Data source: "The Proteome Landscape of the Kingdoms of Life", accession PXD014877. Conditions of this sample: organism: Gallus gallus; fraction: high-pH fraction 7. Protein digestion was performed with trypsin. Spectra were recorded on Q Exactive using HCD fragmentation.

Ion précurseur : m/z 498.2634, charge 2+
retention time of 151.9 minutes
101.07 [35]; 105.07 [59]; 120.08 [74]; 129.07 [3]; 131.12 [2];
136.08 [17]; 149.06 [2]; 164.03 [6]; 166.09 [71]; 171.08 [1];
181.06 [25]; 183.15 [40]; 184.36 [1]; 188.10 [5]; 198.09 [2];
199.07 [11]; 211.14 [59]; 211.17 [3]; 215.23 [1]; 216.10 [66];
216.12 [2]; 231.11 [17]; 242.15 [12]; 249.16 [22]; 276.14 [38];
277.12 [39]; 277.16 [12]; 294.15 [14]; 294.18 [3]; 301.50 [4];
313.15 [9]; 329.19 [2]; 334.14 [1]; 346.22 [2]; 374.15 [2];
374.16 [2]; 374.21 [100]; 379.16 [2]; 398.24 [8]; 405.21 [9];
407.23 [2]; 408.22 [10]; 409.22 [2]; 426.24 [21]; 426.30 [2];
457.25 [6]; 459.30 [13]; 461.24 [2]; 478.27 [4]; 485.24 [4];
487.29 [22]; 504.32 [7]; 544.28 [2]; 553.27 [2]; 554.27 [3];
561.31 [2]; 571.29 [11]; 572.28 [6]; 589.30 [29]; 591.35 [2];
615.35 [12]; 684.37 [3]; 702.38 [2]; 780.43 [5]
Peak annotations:
166.09	y_1+
294.15	y_2+
407.23	y_3+
780.43	y_6+
216.10	b_2+
313.15	b_3+
426.24	b_4+
589.30	b_5+
702.38	b_6+
276.14	y_2-H2O+
277.12	y_2-NH3+
198.09	b_2-H2O+
199.07	b_2-NH3+
408.22	b_4-H2O+
571.29	b_5-H2O+
684.37	b_6-H2O+
188.10	a_2+
398.24	a_4+
561.31	a_5+
183.15	PI-CO internal
211.14	PI internal
242.15	IQ internal
249.16	IY-CO internal
277.16	IY internal
374.21	PIY internal
405.21	YIQ internal
487.29	PIYI internal
615.35	PIYIQ internal
101.07	Imm-Q
120.08	Imm-F
136.08	Imm-Y
Top candidate: SQPIYIQF, 0.99
Calculated monoisotopic mass: 994.5124 Da
Precursor mass error: -0.1 ppm
Intensity explained: 79%
Cleavages seen: 6 of 7
Precursor neutral mass: 994.512 Da
Peptide ends: one end was not made by the enzyme
Residues the ladder does not order: S1-Q2